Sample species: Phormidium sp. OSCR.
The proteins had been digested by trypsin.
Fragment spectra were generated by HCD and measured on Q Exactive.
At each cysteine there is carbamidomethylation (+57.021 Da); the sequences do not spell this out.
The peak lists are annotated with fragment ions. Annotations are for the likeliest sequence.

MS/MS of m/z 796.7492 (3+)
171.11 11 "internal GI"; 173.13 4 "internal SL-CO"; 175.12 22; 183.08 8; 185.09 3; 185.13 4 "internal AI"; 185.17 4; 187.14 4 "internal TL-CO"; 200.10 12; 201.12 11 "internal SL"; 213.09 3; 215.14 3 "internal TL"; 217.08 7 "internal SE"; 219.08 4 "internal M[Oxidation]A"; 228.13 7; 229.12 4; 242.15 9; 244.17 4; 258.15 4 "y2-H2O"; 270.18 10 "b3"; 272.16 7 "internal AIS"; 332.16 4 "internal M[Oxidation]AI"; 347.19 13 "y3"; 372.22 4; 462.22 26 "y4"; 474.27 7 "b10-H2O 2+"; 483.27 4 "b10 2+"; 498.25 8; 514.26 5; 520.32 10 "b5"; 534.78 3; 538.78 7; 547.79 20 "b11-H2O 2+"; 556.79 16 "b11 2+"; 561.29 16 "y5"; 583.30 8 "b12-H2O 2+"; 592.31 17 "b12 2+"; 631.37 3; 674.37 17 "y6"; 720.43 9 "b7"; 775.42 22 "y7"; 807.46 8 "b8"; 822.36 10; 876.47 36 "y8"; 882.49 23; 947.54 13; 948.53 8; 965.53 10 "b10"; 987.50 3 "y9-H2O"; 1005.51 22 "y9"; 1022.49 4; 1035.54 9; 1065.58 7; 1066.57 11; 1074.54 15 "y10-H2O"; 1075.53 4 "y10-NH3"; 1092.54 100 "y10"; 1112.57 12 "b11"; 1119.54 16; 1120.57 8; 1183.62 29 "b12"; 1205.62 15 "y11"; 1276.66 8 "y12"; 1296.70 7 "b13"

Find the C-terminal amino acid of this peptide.
The residue is lysine (K).

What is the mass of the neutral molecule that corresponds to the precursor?
By the relation M = (m/z − 1.00728) × 3, M is 2387.226 Da.

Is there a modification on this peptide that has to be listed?
Yes, modified as follows: oxidation on M11.

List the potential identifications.
* VGILHSLSGTM[Oxidation]AISETTLVDAEK - 0.99

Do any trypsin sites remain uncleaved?
No, none.